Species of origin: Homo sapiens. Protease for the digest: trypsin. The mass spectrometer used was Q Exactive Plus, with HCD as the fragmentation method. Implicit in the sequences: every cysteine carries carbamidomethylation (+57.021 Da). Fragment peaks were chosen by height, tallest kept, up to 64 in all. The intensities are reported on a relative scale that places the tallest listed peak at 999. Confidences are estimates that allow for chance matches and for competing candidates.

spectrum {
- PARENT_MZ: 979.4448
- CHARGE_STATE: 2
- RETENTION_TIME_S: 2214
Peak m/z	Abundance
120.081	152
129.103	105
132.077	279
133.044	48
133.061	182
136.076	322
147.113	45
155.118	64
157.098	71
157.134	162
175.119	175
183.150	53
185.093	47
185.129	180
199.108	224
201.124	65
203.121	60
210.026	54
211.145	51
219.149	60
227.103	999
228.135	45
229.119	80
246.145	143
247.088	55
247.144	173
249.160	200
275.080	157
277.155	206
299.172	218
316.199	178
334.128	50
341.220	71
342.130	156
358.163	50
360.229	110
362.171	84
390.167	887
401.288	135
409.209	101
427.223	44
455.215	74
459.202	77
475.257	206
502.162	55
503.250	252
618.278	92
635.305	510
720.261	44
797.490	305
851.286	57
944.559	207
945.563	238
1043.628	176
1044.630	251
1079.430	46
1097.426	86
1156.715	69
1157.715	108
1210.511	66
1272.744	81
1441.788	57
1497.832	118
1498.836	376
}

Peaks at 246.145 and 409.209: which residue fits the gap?
The gap comes to 163.064. The residue that fits is tyrosine (Y), residue mass 163.063.

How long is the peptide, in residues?
The peptide has 16 residues.

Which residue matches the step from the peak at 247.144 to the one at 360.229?
The step is 113.085; leucine or isoleucine (L/I) has residue mass 113.084 and matches it.

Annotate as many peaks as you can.
133.061 y1; 246.145 y2; 409.209 y3; 635.305 y5; 247.144 b2; 360.229 b3; 1097.426 b9; 1210.511 b10; 228.135 y2-H2O; 229.119 y2-NH3; 618.278 y5-NH3; 219.149 a2; 358.163 int(DEL); 390.167 int(PEY); 503.250 int(IPEY); 120.081 imm F; 133.044 imm C(cam); 136.076 imm Y

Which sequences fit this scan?
VFIMDSCDELIPEYLN
Match probability: 90%

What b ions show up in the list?
b2, b3, b9 and b10.

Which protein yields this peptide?
Heat shock protein HSP 90-beta (HSP90AB1, P08238), residues 360 to 375; number of other genes with the same peptide: 1.